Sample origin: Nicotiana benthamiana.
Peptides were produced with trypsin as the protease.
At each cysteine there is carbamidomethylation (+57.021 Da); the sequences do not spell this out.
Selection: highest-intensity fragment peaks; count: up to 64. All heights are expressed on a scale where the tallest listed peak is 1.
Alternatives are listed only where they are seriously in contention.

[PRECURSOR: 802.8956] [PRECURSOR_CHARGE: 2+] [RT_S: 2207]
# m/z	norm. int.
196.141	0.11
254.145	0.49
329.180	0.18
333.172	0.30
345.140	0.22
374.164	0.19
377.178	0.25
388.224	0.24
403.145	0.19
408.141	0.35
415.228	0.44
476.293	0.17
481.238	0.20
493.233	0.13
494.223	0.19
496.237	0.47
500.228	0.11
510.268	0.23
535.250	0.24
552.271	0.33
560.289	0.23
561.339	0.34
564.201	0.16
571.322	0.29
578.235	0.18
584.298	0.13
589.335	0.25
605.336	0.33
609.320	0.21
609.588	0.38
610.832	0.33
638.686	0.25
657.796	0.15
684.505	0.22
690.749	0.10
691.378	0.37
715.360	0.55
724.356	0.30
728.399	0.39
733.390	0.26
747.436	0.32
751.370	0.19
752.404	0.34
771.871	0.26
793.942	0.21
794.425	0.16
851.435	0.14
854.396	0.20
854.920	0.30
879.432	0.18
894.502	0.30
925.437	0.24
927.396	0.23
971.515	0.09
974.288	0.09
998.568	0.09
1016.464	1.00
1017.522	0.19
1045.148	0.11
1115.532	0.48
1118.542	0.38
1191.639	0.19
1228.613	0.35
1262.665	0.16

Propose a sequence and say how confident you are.
1. GTAFIVYEDIYDAK (confidence 99%)

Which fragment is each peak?
1016.464,y8
715.360,y12-17^2
1115.532,y9
496.237,y4
408.141,int. YED
1228.613,y10
561.339,a6
752.404,b7
333.172,y3
724.356,y6
571.322,b6-18
377.178,b4
589.335,b6
609.320,y5
500.228,y8-17^2